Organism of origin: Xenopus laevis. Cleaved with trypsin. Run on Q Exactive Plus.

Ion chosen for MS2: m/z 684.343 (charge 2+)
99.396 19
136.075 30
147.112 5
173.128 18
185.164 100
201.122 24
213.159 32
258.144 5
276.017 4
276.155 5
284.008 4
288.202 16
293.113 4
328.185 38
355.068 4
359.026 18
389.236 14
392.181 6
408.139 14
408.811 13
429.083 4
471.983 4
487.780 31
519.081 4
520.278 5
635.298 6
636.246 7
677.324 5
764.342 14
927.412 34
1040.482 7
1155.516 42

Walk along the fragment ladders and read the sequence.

A precursor at m/z 684.343 with charge 2+ means a neutral mass of 1366.671 Da.

Starting from water plus a proton (19.018), the y series reads from the C-terminus:
y1 147.112: +128.094 = K
y2 276.155: +129.043 = E
y3 389.236: +113.081 = L/I
y4 520.278: +131.042 = M
y5 635.298: +115.020 = D
y6 764.342: +129.044 = E
y7 927.412: +163.070 = Y
y8 1040.482: +113.070 = L/I
y9 1155.516: +115.034 = D
From the last y ion to the whole peptide (MH+): 212.16 = a gap that could be L/I + V

With a proton (1.007) as the starting point, the b ladder from the N-terminus reads:
b2 213.159: +212.152 = a gap that could be L/I + V
b3 328.185: +115.026 = D

Putting the steps together: [212.152]DLYEDMLEK. This is not a full sequence. Mass does not tell L from I, so L stands for either.

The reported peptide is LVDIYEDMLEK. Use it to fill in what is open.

212.152 Da is LV, whose residues add up to 212.152.
The whole peptide comes to 1366.669 Da, against 1366.671 measured.

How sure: 99%
Matched peaks: 136.075 -> imm. Y | 147.112 -> y(1)+ | 185.164 -> a(2)+ | 213.159 -> b(2)+ | 258.144 -> y(2)-H2O+ | 276.155 -> y(2)+ | 293.113 -> int YE | 328.185 -> b(3)+ | 389.236 -> y(3)+ | 392.181 -> int DIY | 408.139 -> int YED | 520.278 -> y(4)+ | 635.298 -> y(5)+ | 764.342 -> y(6)+ | 927.412 -> y(7)+ | 1040.482 -> y(8)+ | 1155.516 -> y(9)+